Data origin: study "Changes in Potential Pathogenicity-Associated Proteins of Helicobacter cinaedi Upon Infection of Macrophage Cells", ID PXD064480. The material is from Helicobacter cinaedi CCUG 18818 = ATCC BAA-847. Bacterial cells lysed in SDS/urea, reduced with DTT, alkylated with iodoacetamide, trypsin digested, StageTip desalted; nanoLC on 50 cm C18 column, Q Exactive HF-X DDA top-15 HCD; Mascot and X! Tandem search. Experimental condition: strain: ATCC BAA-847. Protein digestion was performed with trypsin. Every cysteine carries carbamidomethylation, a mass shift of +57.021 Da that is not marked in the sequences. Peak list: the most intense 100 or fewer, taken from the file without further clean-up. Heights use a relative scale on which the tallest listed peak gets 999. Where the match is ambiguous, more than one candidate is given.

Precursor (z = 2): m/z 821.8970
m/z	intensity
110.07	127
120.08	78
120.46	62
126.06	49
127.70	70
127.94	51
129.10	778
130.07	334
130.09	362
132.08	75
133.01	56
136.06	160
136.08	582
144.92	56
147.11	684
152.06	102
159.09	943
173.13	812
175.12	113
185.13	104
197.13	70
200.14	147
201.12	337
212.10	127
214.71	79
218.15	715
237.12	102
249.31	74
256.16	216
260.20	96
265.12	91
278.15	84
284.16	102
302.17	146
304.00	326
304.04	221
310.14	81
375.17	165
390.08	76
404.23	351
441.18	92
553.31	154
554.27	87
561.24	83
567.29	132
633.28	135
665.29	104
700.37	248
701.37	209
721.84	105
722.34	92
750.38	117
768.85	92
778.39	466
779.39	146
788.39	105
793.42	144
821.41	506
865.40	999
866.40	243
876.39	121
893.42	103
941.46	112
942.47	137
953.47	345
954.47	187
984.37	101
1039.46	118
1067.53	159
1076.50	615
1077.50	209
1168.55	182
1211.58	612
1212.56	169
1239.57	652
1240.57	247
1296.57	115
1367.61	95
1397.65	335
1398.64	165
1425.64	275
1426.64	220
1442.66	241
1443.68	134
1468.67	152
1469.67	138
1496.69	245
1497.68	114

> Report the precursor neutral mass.
In daltons, 1641.779, from (m/z − 1.00728) × 2.

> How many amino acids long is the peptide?
13 residues in total.

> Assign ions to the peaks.
129.10: y(1)-18, 130.09: y(1)-17, 136.08: Y immonium, 147.11: y(1), 159.09: W immonium, 173.13: a(2), 200.14: y(2)-18, 201.12: b(2), 212.10: internal-PN, 218.15: y(2), 237.12: internal-TY-28, 265.12: internal-TY, 284.16: b(3)-18, 302.17: b(3), 375.17: internal-PNY, 404.23: y(3), 567.29: y(4), 721.84: y(11)(2+), 722.34: y(11)(2+) 13C, 750.38: b(6), 778.39: y(6), 779.39: y(6) 13C, 865.40: b(7), 866.40: b(7) 13C, 876.39: y(7)-17, 893.42: y(7), 1076.50: b(9), 1239.57: b(10), 1240.57: b(10) 13C, 1397.65: a(11), 1425.64: b(11), 1426.64: b(11) 13C, 1442.66: y(11), 1496.69: b(12), 1497.68: b(12) 13C

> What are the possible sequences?
SITYERDPNYWAK (high)

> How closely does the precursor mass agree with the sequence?
The mass error is +0.4 ppm, as the calculated m/z is 821.8966.

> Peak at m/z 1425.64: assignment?
That peak, m/z 1425.64, is b(11): the first 11 residues (SITYERDPNYW), charge 1+.

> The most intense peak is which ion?
What appears at m/z 865.40 is b(7), namely the first 7 residues (SITYERD), charge 1+.